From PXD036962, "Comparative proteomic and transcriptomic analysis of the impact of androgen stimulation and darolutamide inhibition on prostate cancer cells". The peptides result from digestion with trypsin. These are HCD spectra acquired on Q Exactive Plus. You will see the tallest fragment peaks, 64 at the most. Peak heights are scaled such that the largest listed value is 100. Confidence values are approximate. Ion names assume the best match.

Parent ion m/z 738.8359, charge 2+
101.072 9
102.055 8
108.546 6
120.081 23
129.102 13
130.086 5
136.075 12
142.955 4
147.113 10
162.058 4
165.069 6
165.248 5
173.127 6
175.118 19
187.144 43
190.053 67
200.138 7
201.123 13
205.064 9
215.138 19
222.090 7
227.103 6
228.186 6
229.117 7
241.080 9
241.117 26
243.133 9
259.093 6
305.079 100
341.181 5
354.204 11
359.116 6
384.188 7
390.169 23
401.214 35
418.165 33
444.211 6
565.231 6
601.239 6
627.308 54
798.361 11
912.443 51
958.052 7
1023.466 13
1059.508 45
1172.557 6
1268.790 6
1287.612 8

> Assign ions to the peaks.
175.118 -> y_1 +R, 401.214 -> y_3 +PE, 627.308 -> y_5 +PE, 912.443 -> y_8 +GDL, 1059.508 -> y_9 +F, 1287.612 -> y_11 +DL, 190.053 -> b_1 +(+42.01)-M(+15.99), 305.079 -> b_2 +D, 418.165 -> b_3 +L, 565.231 -> b_4 +F, 384.188 -> y_3-NH3, 241.080 -> b_2-CH4SO, 162.058 -> a_1, 390.169 -> a_3, 201.123 -> int DL-CO, 227.103 -> int PE, 229.117 -> int DL, 102.055 -> Imm-E, 120.081 -> Imm-F

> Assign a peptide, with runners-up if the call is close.
* (+42.01)-M(+15.99)DLFGDLPEPER, 99%

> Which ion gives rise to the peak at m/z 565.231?
m/z 565.231: b_4, the first 4 residues (MDLF), charge 1+.